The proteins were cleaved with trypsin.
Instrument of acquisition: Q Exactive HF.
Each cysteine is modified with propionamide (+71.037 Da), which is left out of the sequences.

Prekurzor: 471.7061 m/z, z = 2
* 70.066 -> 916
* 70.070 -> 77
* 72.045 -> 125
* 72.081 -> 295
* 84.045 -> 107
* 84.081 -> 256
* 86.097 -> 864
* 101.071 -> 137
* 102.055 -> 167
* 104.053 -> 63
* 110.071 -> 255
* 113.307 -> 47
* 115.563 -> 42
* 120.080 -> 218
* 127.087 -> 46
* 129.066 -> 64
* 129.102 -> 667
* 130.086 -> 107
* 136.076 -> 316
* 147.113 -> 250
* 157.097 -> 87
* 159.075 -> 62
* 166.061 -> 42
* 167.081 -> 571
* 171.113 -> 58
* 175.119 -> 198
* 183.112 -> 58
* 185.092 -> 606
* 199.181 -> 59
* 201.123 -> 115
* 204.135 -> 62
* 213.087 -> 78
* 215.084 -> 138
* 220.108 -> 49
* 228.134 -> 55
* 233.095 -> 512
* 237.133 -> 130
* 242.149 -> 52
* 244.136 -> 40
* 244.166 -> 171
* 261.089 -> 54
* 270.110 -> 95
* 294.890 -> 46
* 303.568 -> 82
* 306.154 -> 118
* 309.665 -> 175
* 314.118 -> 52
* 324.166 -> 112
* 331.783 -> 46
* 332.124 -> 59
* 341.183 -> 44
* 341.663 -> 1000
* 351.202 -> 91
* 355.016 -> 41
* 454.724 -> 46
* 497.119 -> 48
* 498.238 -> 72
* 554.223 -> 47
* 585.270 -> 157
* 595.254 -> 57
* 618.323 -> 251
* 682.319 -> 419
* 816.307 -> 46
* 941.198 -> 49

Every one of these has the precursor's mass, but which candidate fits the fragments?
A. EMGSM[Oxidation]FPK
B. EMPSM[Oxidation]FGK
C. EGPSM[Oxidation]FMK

Answer: B

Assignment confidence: secure, 99%
What each peak is: y1+ at 147.113 | y2+ at 204.135 | y3+ at 351.202 | y4+ at 498.238 | y5+ at 585.270 | y6+ at 682.319 | y6++ at 341.663 | b2+ at 261.089 | y1-H2O+ at 129.102 | y1-NH3+ at 130.086 | y6-CH4SO+ at 618.323 | y6-CH4SO++ at 309.665 | a1+ at 102.055 | a2+ at 233.095 | Imm-P at 70.066 | Imm-E-H2O at 84.045 | Imm-K-NH3 at 84.081 | Imm-M at 104.053 | Imm-F at 120.080